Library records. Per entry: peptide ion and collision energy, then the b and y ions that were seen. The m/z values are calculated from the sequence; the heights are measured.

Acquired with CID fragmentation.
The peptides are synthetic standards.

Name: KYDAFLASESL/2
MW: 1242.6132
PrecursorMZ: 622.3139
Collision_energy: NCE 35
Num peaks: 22
219.1339 22 y(2)
292.1656 3 b(2)
313.1526 1 b(5)²⁺
348.1765 9 y(3)
369.6947 1 b(6)²⁺
405.2133 3 b(7)²⁺
407.1925 7 b(3)
435.2086 45 y(4)
448.7292 5 b(8)²⁺
478.2296 14 b(4)
506.2457 51 y(5)
513.2505 12 b(9)²⁺
556.7666 100 b(10)²⁺
738.3821 66 b(6)
766.3981 16 y(7)
809.4192 96 b(7)
837.4352 4 y(8)
896.4512 17 b(8)
952.4622 3 y(9)
1025.4939 50 b(9)
1112.5259 17 b(10)
1115.5255 9 y(10)

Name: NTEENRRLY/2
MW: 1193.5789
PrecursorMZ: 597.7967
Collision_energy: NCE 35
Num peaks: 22
182.0812 5 y(1)
216.0979 8 b(2)
295.1652 6 y(2)
304.1874 1 y(4)²⁺
345.1405 4 b(3)
361.2088 60 y(5)²⁺
372.6672 1 b(6)²⁺
425.7301 49 y(6)²⁺
450.7177 74 b(7)²⁺
451.2664 74 y(3)
474.1831 4 b(4)
490.2514 15 y(7)²⁺
540.7753 21 y(8)²⁺
588.2260 100 b(5)
607.3674 3 y(4)
721.4104 4 y(5)
744.3271 6 b(6)
850.4530 1 y(6)
900.4282 1 b(7)
979.4955 4 y(7)
1013.5123 2 b(8)
1080.5432 1 y(8)

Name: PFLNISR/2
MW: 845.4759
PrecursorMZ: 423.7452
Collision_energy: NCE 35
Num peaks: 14
175.1190 2 y(1)
245.1284 35 b(2)
245.1426 35 y(4)²⁺
262.1510 8 y(2)
301.6847 1 y(5)²⁺
358.2125 10 b(3)
375.2189 10 y(6)²⁺
375.2350 10 y(3)
472.2554 4 b(4)
489.2780 34 y(4)
585.3395 4 b(5)
602.3621 100 y(5)
672.3715 1 b(6)
749.4304 25 y(6)

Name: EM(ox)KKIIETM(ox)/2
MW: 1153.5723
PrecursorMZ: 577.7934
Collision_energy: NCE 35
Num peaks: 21
166.0532 22 y(1)
267.1009 100 y(2)
267.1412 100 b(4)²⁺
277.0853 8 b(2)
380.2253 1 b(6)²⁺
396.1435 37 y(3)
405.1802 3 b(3)
439.7544 15 y(7)²⁺
444.7466 3 b(7)²⁺
495.2704 41 b(8)²⁺
509.2276 51 y(4)
513.2721 98 y(8)²⁺
533.2752 16 b(4)
622.3116 21 y(5)
646.3593 22 b(5)
750.4066 37 y(6)
759.4433 42 b(6)
878.5016 36 y(7)
888.4859 44 b(7)
989.5336 32 b(8)
1025.5370 1 y(8)

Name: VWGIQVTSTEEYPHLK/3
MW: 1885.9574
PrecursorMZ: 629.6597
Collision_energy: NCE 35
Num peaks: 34
199.1315 1 y(3)²⁺
247.6579 1 y(4)²⁺
260.1969 1 y(2)
286.1550 15 b(2)
329.1896 1 y(5)²⁺
343.1765 3 b(3)
393.7109 1 y(6)²⁺
397.2558 1 y(3)
456.2605 2 b(4)
458.2322 1 y(7)²⁺
494.3085 9 y(4)
552.2720 1 y(9)²⁺
584.3191 2 b(5)
652.3301 1 y(11)²⁺
657.3719 4 y(5)
683.3875 3 b(6)
716.3594 12 y(12)²⁺
772.9014 5 y(13)²⁺
784.4352 1 b(7)
786.4145 3 y(6)
801.4121 100 y(14)²⁺
814.3912 1 b(14)²⁺
870.9332 2 b(15)²⁺
871.4672 1 b(8)
894.4518 20 y(15)²⁺
915.4570 2 y(7)
972.5149 1 b(9)
1016.5048 2 y(8)
1101.5575 1 b(10)
1103.5367 2 y(9)
1204.5845 2 y(10)
1230.6001 1 b(11)
1303.6528 1 y(11)
1393.6635 1 b(12)

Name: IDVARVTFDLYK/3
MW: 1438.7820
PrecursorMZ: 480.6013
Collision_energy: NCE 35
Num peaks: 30
147.1128 1 y(1)
212.1337 1 y(3)²⁺
229.1183 16 b(2)
269.6472 1 y(4)²⁺
278.1661 1 b(5)²⁺
310.1761 1 y(2)
327.7003 1 b(6)²⁺
328.1867 2 b(3)
343.1814 1 y(5)²⁺
378.2242 2 b(7)²⁺
393.7053 1 y(6)²⁺
399.2238 1 b(4)
423.2602 3 y(3)
443.2395 1 y(7)²⁺
509.2718 1 b(9)²⁺
521.2900 3 y(8)²⁺
538.2871 2 y(4)
555.3250 1 b(5)
556.8086 15 y(9)²⁺
565.8138 1 b(10)²⁺
606.3428 79 y(10)²⁺
647.3455 1 b(11)²⁺
663.8563 100 y(11)²⁺
685.3555 3 y(5)
755.4410 1 b(7)
786.4033 1 y(6)
885.4716 1 y(7)
902.5094 1 b(8)
1017.5364 1 b(9)
1130.6205 1 b(10)

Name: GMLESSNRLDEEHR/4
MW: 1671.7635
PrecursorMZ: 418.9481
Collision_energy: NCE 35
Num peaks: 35
156.5926 1 y(2)²⁺
175.1190 1 y(1)
189.0692 5 b(2)
221.1139 1 y(3)²⁺
229.1015 1 y(5)³⁺
285.6352 1 y(4)²⁺
302.1533 2 b(3)
312.1779 1 y(2)
318.8299 1 y(7)³⁺
343.1486 1 y(5)²⁺
356.8442 1 y(8)³⁺
385.8549 2 y(9)³⁺
399.6907 1 y(6)²⁺
431.1959 1 b(4)
438.2056 1 b(8)²⁺
441.2205 1 y(3)
457.8798 13 y(11)³⁺
477.7412 1 y(7)²⁺
494.7477 1 b(9)²⁺
495.5745 100 y(12)³⁺
500.2245 1 b(13)³⁺
518.2279 1 b(5)
534.7627 2 y(8)²⁺
539.2546 1 y(13)³⁺
552.2611 1 b(10)²⁺
570.2631 1 y(4)
605.2599 1 b(6)
616.7824 1 b(11)²⁺
621.7947 8 y(10)²⁺
681.3037 1 b(12)²⁺
685.2900 1 y(5)
686.3160 1 y(11)²⁺
719.3029 1 b(7)
798.3741 1 y(6)
988.4880 1 b(9)

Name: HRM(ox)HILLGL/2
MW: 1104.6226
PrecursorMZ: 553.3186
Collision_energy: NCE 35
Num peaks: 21
189.1234 2 y(2)
289.6344 3 b(4)²⁺
294.1673 3 b(2)
302.2074 5 y(3)
333.2209 1 y(6)²⁺
346.1765 17 b(5)²⁺
402.7185 62 b(6)²⁺
415.2915 6 y(4)
441.2027 1 b(3)
459.2605 100 b(7)²⁺
484.7891 1 y(8)²⁺
487.7713 37 b(8)²⁺
528.3755 2 y(5)
578.2616 8 b(4)
665.4344 2 y(6)
691.3457 18 b(5)
804.4297 12 b(6)
812.4698 2 y(7)
917.5138 1 b(7)
968.5710 1 y(8)
974.5353 1 b(8)

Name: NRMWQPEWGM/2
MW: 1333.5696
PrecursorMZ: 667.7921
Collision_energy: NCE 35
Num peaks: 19
207.0798 2 y(2)
271.1513 1 b(2)
393.1591 7 y(3)
402.1918 4 b(3)
407.1949 2 b(6)²⁺
471.7162 2 b(7)²⁺
522.2017 2 y(4)
564.7558 25 b(8)²⁺
588.2711 10 b(4)
593.2665 20 b(9)²⁺
619.2545 100 y(5)
716.3297 83 b(5)
747.3130 7 y(6)
813.3824 1 b(6)
933.3923 1 y(7)
942.4250 9 b(7)
1064.4329 2 y(8)
1128.5044 8 b(8)
1185.5259 1 b(9)

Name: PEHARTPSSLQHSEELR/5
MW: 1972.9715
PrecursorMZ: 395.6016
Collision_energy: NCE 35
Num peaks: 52
144.6051 1 y(2)²⁺
175.1190 5 y(1)
182.5844 7 b(3)²⁺
209.1264 1 y(3)²⁺
218.1030 1 b(4)²⁺
227.1026 5 b(2)
231.4540 3 b(6)³⁺
257.4646 2 y(6)³⁺
263.8049 4 b(7)³⁺
273.6477 1 y(4)²⁺
288.2030 28 y(2)
292.8156 76 b(8)³⁺
296.1535 2 b(5)²⁺
317.1638 22 y(5)²⁺
321.8263 12 b(9)³⁺
337.8455 24 y(8)³⁺
346.6774 12 b(6)²⁺
359.5210 8 b(10)³⁺
364.1616 4 b(3)
366.8561 22 y(9)³⁺
417.2456 16 y(3)
435.1987 1 b(4)
438.7198 48 b(8)²⁺
447.8935 14 b(12)³⁺
449.7225 78 y(7)²⁺
476.9041 2 b(13)³⁺
482.2358 100 b(9)²⁺
506.2645 67 y(8)²⁺
513.9340 10 y(13)³⁺
519.9183 12 b(14)³⁺
537.6130 15 y(14)³⁺
538.7778 10 b(10)²⁺
546.2882 10 y(4)
549.7805 70 y(9)²⁺
562.9326 3 b(15)³⁺
591.2997 1 b(5)
593.2966 8 y(10)²⁺
600.6272 1 b(16)³⁺
602.8071 10 b(11)²⁺
626.3135 1 y(16)³⁺
633.3203 18 y(5)
641.8229 1 y(11)²⁺
692.3468 1 y(12)²⁺
692.3475 1 b(6)
770.3792 5 y(6)
770.3973 5 y(13)²⁺
789.4002 1 b(7)
843.8951 1 b(15)²⁺
876.4323 1 b(8)
898.4377 1 y(7)
1011.5218 1 y(8)
1076.5483 1 b(10)

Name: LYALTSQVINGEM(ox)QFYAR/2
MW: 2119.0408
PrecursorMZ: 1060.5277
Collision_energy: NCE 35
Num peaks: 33
348.1918 7 b(3)
409.2194 15 y(3)
461.2758 1 b(4)
556.2878 11 y(4)
562.3235 3 b(5)
566.2480 1 y(9)²⁺
649.3555 7 b(6)
672.3243 5 y(11)²⁺
684.3464 19 y(5)
736.3536 1 y(12)²⁺
777.4141 16 b(7)
779.8696 2 y(13)²⁺
830.3934 9 y(14)²⁺
831.3818 33 y(6)
876.4825 33 b(8)
886.9354 5 y(15)²⁺
960.4244 18 y(7)
989.5666 40 b(9)
1003.9857 9 y(17)²⁺
1017.4459 91 y(8)
1103.6095 20 b(10)
1131.4888 100 y(9)
1160.6310 14 b(11)
1244.5729 57 y(10)
1289.6736 9 b(12)
1343.6412 43 y(11)
1471.6998 20 y(12)
1558.7318 18 y(13)
1564.7676 11 b(14)
1659.7795 18 y(14)
1711.8359 19 b(15)
1874.8993 27 b(16)
1945.9364 11 b(17)

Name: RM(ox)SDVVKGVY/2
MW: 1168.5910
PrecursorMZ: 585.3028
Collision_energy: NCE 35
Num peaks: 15
332.7050 1 y(6)²⁺
390.2185 1 y(7)²⁺
416.7209 2 b(7)²⁺
506.2028 19 b(4)
507.2522 2 y(9)²⁺
565.3344 3 y(5)
605.2712 22 b(5)
664.4028 8 y(6)
704.3396 100 b(6)
779.4298 1 y(7)
832.4346 33 b(7)
866.4618 1 y(8)
889.4560 3 b(8)
988.5244 1 b(9)
1013.4972 1 y(9)

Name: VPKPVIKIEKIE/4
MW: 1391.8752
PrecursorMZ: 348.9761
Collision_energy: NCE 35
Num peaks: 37
148.0604 1 y(1)
163.1153 1 b(3)²⁺
195.1234 1 y(3)²⁺
197.1284 1 b(2)
211.6417 1 b(4)²⁺
254.8461 1 b(7)³⁺
261.1445 1 y(2)
261.1759 1 b(5)²⁺
291.5199 1 y(7)³⁺
316.1867 1 y(5)²⁺
317.7180 1 b(6)²⁺
324.5427 1 y(8)³⁺
325.2234 1 b(3)
335.5549 1 b(9)³⁺
356.8936 1 y(9)³⁺
378.2533 1 b(10)³⁺
380.2342 1 y(6)²⁺
381.7654 1 b(7)²⁺
389.2395 1 y(3)
399.5919 2 y(10)³⁺
415.9480 1 b(11)³⁺
422.2762 1 b(4)
431.9429 100 y(11)³⁺
436.7762 1 y(7)²⁺
438.3075 1 b(8)²⁺
486.3104 1 y(8)²⁺
502.8288 1 b(9)²⁺
518.2820 1 y(4)
521.3446 1 b(5)
534.8368 17 y(9)²⁺
566.8763 1 b(10)²⁺
598.8843 1 y(10)²⁺
631.3661 1 y(5)
634.4286 1 b(6)
759.4611 1 y(6)
872.5452 1 y(7)
1004.6503 1 b(9)

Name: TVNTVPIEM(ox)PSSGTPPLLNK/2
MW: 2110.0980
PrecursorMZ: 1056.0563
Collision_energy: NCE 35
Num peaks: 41
315.1663 1 b(3)
374.2398 1 y(3)
416.2140 2 b(4)
487.3239 4 y(4)
507.2849 1 y(10)²⁺
515.2824 8 b(5)
555.8113 1 y(11)²⁺
584.3766 1 y(5)
612.3351 1 b(6)
629.3290 1 y(12)²⁺
681.4294 24 y(6)
693.8503 1 y(13)²⁺
725.4192 1 b(7)
750.3923 1 y(14)²⁺
782.4771 1 y(7)
798.9187 42 y(15)²⁺
839.4985 3 y(8)
848.4529 5 y(16)²⁺
854.4618 1 b(8)
898.9767 2 y(17)²⁺
926.5306 2 y(9)
1001.4972 5 b(9)
1005.5325 1 y(19)²⁺
1013.5626 1 y(10)
1098.5499 1 b(10)
1110.6154 21 y(11)
1185.5820 1 b(11)
1257.6508 8 y(12)
1272.6140 1 b(12)
1329.6355 1 b(13)
1386.6934 6 y(13)
1430.6832 11 b(14)
1499.7775 1 y(14)
1527.7360 1 b(15)
1596.8302 100 y(15)
1624.7887 1 b(16)
1695.8986 1 y(16)
1737.8728 1 b(17)
1796.9463 1 y(17)
1850.9568 1 b(18)
1964.9998 1 b(19)